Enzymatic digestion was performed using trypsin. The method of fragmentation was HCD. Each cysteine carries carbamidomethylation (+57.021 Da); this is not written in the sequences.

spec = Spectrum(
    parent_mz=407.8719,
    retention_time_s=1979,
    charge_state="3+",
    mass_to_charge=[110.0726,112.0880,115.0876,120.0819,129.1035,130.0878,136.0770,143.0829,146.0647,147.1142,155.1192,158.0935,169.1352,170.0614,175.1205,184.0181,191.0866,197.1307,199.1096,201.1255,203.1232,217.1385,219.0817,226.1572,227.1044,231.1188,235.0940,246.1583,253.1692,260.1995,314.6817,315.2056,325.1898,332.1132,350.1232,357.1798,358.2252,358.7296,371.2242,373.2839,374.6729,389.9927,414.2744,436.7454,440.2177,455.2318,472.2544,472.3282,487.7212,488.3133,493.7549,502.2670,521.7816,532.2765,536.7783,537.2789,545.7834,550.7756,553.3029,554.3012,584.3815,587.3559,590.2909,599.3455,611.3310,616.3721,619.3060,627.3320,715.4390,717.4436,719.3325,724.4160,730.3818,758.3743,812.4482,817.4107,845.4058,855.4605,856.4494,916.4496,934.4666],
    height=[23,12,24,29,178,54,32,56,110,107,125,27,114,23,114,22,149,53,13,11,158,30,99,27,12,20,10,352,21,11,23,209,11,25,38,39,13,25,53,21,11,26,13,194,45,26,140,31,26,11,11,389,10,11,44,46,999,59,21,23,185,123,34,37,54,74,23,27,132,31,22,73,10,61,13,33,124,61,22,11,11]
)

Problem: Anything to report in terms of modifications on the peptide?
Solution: Modifications to report: none.

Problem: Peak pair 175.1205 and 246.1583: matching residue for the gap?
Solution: Observed difference: 71.0378. Matching residue: alanine (A). Residue mass: 71.0371.

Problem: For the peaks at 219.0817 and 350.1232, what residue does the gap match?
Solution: The residue mass of methionine (M) is 131.0405, which matches the gap of 131.0415.

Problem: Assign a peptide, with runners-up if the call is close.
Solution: MSMMIRPEAR (confidence 99%)

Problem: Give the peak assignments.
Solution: 112.0880 (immonium R-NH3); 158.0935 (y1-NH3); 175.1205 (y1); 191.0866 (a2); 199.1096 (internal PE-CO); 219.0817 (b2); 227.1044 (internal PE); 246.1583 (y2); 314.6817 (y5^2); 332.1132 (b3-H2O); 350.1232 (b3); 371.2242 (y6^2); 436.7454 (y7^2); 455.2318 (y4-NH3); 472.2544 (y4); 493.7549 (y8-NH3^2); 502.2670 (y8^2); 532.2765 (internal MMIR); 536.7783 (y9-H2O^2); 537.2789 (y9-H2O^2+i); 545.7834 (y9^2); 611.3310 (y5-NH3); 724.4160 (y6-NH3); 855.4605 (y7-NH3)

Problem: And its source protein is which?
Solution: Kinesin-like protein KIF3B (KIF3B, O15066), residues 645 to 654.

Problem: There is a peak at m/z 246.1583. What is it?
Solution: Identity of m/z 246.1583: y2 - the last 2 residues (AR), charge 1+.

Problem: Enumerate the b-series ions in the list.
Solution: b2 and b3.

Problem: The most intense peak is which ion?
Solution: The signal at m/z 545.7834 is annotated y9^2: the last 9 residues (SMMIRPEAR), charge 2+.